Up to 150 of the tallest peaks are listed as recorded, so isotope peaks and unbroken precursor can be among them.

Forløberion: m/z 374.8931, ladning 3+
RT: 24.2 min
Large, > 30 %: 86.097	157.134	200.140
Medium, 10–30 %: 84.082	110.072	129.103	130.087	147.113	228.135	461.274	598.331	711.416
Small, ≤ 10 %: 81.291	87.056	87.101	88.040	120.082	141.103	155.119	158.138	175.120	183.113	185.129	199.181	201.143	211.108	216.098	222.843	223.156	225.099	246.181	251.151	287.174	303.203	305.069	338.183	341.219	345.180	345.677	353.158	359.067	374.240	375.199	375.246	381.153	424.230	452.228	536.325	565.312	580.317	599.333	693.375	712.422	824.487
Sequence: ALNLLHSAGVK
Match confidence: 0.99
Chemical formula: C50H87N15O14; Intensity explained: 84%; Cleavages seen: 7 of 10; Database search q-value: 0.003; Order not shown by the fragments: A1-L2, N3-L4, S7-A8
Peak annotations: 84.082 [immonium K-NH3] | 86.097 [immonium L/I] | 87.056 [immonium N] | 87.101 [immonium L/I isotope] | 110.072 [immonium H] | 129.103 [y1-H2O] | 130.087 [y1-NH3] | 147.113 [y1] | 157.134 [a2] | 158.138 [a2 isotope] | 185.129 [b2] | 200.140 [internal-LN-CO] | 201.143 [internal-LN-CO isotope] | 216.098 [internal-SAG] | 223.156 [internal-LH-CO] | 225.099 [internal-HS] | 228.135 [internal-LN] | 246.181 [y2] | 251.151 [internal-LH] | 303.203 [y3] | 338.183 [internal-LHS] | 341.219 [internal-LNL] | 353.158 [internal-HSAG] | 461.274 [y5] | 580.317 [y6-H2O] | 598.331 [y6] | 599.333 [y6 isotope] | 711.416 [y7] | 712.422 [y7 isotope]

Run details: Proteins were subjected to digestion with trypsin. How were the ions fragmented? By HCD.